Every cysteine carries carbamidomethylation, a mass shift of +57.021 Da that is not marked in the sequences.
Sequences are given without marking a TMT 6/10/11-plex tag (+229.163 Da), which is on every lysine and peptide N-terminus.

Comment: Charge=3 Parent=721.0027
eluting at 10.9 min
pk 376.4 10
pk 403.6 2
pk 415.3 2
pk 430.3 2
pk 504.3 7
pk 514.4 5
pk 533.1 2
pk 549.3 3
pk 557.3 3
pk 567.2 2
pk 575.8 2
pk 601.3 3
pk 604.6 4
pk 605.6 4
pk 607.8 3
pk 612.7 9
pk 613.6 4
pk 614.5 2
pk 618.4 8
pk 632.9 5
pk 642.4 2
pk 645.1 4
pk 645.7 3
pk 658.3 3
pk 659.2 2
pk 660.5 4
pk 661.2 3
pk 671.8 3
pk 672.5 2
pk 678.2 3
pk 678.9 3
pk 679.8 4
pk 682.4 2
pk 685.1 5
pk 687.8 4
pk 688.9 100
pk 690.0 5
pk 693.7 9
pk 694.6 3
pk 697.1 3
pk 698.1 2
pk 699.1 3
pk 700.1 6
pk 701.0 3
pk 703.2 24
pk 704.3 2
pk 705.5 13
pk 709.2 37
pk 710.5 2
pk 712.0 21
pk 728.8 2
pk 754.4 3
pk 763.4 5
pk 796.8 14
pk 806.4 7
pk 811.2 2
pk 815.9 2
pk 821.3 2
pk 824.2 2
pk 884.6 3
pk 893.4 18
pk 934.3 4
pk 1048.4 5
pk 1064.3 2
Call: GGAVMCENCM[+15.9949]TSNQK, probability 0.55; GGAVM[+15.9949]CENCMTSNQK, probability 0.45
From protein: Transcriptional repressor p66 alpha (Gatad2a, Q8CHY6)
Position in protein: 431-445
Measured neutral mass: 2159.986 Da
Peak labels under the best match: 376.4 y1 | 504.3 y2 | 618.4 y3 | 705.5 y4 | 806.4 y5 | 557.3 y7 2+ | 415.3 b3 | 514.4 b4 | 1048.4 b8 | 728.8 b11 2+ | 893.4 b14 2+

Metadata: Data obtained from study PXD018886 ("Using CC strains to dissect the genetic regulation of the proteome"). The sample was taken from Mus musculus. Sample conditions: material: liver; strain: Collaborative Cross inbred strains (mixed); mixed: 10 Collaborative Cross mice of both sexes plus pooled reference channel. Proteins were proteolysed with trypsin. Fragment spectra were generated by CID and measured on Orbitrap Fusion Lumos. Fragment tolerance: 0.5 m/z.